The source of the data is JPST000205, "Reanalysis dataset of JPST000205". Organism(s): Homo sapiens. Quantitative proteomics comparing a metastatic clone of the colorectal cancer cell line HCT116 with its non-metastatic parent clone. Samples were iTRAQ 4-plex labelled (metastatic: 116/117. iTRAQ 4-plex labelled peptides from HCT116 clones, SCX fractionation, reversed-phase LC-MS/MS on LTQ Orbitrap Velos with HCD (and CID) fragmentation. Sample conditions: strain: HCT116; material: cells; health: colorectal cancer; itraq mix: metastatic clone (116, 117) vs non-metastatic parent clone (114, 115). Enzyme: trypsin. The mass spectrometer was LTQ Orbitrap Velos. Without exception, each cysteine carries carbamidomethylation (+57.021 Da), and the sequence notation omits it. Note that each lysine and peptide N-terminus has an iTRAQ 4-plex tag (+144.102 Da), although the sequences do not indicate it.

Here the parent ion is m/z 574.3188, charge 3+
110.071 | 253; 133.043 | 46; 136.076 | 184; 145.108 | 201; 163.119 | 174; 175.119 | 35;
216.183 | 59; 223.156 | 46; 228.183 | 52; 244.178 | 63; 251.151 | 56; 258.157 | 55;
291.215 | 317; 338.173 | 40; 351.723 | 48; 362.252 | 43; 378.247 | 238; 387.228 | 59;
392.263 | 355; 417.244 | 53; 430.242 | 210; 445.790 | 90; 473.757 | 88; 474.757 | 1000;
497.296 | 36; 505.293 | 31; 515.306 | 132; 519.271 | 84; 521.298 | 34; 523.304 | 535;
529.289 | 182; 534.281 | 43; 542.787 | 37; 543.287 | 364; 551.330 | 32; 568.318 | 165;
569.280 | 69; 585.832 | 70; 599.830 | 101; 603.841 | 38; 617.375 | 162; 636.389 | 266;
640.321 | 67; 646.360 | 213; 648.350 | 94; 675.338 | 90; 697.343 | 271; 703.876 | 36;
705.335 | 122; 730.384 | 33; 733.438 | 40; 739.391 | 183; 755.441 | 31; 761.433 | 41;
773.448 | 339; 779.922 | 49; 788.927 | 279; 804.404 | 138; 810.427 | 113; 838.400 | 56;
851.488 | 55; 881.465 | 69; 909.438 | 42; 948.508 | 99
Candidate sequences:
1) VADKMDHLMTK: 99%
Chemical formula: C66[13C]9H129N18[15N]3O20S2 | Calculated mass: 1719.9377 Da | Share of listed intensity explained: 61% | Cleavages seen: 10 of 10 | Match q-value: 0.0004 | Organism: Homo sapiens | Neutral mass: 1719.935 Da | Order not fixed by the main ion series: none
Identified fragments: 474.757 (b6 2+), 523.304 (y3), 543.287 (b7 2+), 392.263 (y2), 773.448 (y5), 291.215 (y1), 636.389 (y4), 110.071 (imm H), 646.360 (y8 2+), 430.242 (b3), 145.108 (tag ion), 739.391 (y10 2+), 568.318 (prec-H2O 3+), 599.830 (b8 2+), 948.508 (b6), 519.271 (int(DKM)), 244.178 (b1), 387.228 (y5 2+), 216.183 (a1), 251.151 (int(HL)), 417.244 (b5 2+), 351.723 (b4 2+), 223.156 (int(HL-CO)), 534.281 (b7-H2O 2+), 703.876 (y9 2+), 730.384 (y10-H2O 2+), 505.293 (y3-H2O), 755.441 (y5-H2O)